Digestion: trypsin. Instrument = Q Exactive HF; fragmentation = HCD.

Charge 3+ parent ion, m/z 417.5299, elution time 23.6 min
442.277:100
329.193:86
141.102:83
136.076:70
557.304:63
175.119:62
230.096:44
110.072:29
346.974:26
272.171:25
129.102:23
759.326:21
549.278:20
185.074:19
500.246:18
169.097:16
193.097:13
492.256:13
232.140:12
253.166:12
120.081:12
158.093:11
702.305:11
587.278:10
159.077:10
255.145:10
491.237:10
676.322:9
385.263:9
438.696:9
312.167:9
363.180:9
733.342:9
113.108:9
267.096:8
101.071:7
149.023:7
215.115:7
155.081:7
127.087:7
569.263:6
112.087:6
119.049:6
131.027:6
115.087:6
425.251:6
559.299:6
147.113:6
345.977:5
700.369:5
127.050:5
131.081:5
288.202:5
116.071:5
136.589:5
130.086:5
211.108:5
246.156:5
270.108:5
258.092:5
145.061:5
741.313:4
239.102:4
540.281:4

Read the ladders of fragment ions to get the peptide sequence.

Precursor m/z 417.5299, charge 3+, neutral mass 1249.568 Da.

Starting from water plus a proton (19.018), the y series reads from the C-terminus:
y1 175.119: +156.101 = R
y2 272.171: +97.052 = P
y3 329.193: +57.022 = G
y4 492.256: +163.063 = Y
y5 549.278: +57.022 = G
MH+ exceeds the last y ion by 701.30, corresponding to an unresolved gap

b ions, from the N-terminus, starting at a proton (1.007):
b? 500.246: +499.239 = an unresolved gap
b? 587.278: +87.032 = S
b? 702.305: +115.027 = D
b? 759.326: +57.021 = G

From these steps alone: <gap 499.239>SDGYGPR.

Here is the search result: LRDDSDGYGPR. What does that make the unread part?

499.239 Da is LRDD, whose residues add up to 499.239.
The whole peptide comes to 1249.569 Da, against 1249.568 measured.

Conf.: high, 99%
Assigned peaks: 112.087 -> Imm-R-NH3; 127.087 -> b2-NH3^2; 136.076 -> Imm-Y; 136.589 -> y2^2; 158.093 -> y1-NH3; 175.119 -> y1; 253.166 -> b2-NH3; 255.145 -> y2-NH3; 272.171 -> y2; 312.167 -> y3-NH3; 329.193 -> y3; 492.256 -> y4; 500.246 -> b4; 549.278 -> y5; 569.263 -> b5-H2O; 587.278 -> b5; 702.305 -> b6; 741.313 -> b7-H2O; 759.326 -> b7